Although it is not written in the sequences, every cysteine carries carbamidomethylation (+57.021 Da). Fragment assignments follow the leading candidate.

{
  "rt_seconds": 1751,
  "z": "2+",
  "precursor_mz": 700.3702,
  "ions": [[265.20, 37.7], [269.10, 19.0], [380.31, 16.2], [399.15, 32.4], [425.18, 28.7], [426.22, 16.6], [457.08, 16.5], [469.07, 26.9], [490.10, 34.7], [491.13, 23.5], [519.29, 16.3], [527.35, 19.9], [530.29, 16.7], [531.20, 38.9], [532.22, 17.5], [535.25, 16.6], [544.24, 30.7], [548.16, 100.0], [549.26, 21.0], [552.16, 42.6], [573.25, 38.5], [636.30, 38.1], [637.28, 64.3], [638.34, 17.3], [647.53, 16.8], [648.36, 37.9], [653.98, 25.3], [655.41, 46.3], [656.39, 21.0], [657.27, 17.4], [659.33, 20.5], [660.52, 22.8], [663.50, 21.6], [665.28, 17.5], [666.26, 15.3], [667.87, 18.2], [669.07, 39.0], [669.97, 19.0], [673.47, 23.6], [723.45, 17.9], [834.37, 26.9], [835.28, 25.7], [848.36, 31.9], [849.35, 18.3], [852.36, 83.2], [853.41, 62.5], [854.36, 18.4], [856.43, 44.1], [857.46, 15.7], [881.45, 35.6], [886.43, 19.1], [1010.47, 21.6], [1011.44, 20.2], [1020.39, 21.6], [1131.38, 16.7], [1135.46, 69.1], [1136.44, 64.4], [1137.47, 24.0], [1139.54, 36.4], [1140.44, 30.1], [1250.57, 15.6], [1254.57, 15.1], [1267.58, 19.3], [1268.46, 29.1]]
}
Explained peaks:
548.16	y5
852.36	b8
1135.46	b11
265.20	y2
881.45	y8
834.37	b8-18
1020.39	b10
1010.47	y9
549.26	y5 isotope
659.33	y6-18
1267.58	y12
723.45	b7
530.29	y5-18
519.29	b5
380.31	y3
1250.57	y12-17
Peptide call: K(+4.03)GTVEGFEPADNK(+4.03)
Chance of being right: 99%
Chemical formula: C60H86[2H]8N16O22
Theoretical neutral mass: 1398.7231 Da
Precursor error: +2.0 ppm
Bond coverage: 7 of 12
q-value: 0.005
Organism: Homo sapiens

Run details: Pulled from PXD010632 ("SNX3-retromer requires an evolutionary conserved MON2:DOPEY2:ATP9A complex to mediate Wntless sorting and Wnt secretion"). Organism(s): Homo sapiens. Recorded for this sample: strain: RPE-1; material: cell lysate; extract: GFP nanotrap immunoprecipitation; silac channels: GFP (light), GFP-SNX3 (medium), GFP-SNX12 (heavy). Proteolytic enzyme: trypsin. The measurements used LTQ Orbitrap Velos as the mass spectrometer and CID for fragmentation. Low-resolution MS/MS; allow 0.5 m/z on fragment masses.